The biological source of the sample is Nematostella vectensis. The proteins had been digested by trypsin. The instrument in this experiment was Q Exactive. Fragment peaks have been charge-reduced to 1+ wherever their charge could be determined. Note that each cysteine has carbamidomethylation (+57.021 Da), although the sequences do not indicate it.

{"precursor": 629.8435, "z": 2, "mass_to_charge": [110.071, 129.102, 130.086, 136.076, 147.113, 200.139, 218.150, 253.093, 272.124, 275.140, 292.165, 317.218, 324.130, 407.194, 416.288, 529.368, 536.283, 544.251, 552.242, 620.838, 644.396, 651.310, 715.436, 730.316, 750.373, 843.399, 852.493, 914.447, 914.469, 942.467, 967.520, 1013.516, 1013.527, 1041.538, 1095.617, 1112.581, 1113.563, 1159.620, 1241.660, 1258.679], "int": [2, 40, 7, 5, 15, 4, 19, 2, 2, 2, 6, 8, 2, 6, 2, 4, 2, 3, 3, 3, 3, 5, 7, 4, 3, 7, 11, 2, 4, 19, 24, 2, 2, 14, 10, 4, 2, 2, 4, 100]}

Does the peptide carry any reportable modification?
No reportable modification.

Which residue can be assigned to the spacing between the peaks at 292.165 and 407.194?
Difference 115.029, in line with aspartate (D) (residue mass 115.027).

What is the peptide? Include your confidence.
#1 YKDHADIVVAK, confident

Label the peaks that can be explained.
ion	m/z
imm(H)	110.07
y1-H2O	129.10
y1-NH3	130.09
imm(Y)	136.08
y1	147.11
y2-H2O	200.14
y2	218.15
int DH	253.09
b2-NH3	275.14
b2	292.17
y3	317.22
int DHA	324.13
b3	407.19
y4	416.29
y5	529.37
b4	544.25
prec-H2O 2+	620.84
y6	644.40
y7	715.44
b6	730.32
b7	843.40
y8	852.49
a8	914.47
b8	942.47
y9	967.52
b9	1041.54
y10	1095.62
b10	1112.58
prec	1258.68